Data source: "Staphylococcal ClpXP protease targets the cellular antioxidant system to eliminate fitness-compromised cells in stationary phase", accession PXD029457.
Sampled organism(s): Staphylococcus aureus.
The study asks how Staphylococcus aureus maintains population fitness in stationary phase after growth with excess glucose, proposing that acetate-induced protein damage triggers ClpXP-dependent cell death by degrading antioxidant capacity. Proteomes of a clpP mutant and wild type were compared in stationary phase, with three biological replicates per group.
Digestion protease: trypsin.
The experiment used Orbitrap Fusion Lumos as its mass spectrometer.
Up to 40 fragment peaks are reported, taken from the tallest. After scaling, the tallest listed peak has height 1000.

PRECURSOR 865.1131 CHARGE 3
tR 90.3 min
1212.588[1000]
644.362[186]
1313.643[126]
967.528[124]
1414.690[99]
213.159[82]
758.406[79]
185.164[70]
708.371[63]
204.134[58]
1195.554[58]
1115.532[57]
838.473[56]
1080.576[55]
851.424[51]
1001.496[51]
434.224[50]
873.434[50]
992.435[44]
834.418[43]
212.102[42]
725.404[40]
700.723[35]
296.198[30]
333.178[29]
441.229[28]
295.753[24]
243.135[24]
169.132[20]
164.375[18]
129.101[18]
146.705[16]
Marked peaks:
- y11+, 1212.588
- y6+, 644.362
- y12+, 1313.643
- b9+, 967.528
- y13+, 1414.690
- b2+, 213.159
- y7+, 758.406
- a2+, 185.164
- b7-NH3+, 708.371
- y2+, 204.134
- y11-NH3+, 1195.554
- y10+, 1115.532
- b8+, 838.473
- y9+, 1001.496
- y4+, 434.224
- y8+, 873.434
- internal PN, 212.102
- b7+, 725.404
- y3+, 333.178
- internal LE, 243.135
- y1-H2O+, 129.101
Putative IDs: {"LVVNNGQLEIVTTPNQDNPLTEGK": "likely, 65%", "LVVNNGQLEIVTTPNQDNPITEGK": "unlikely, 25%"}
The I/L forms fit the peaks equally well.
Measured neutral mass: 2592.317 Da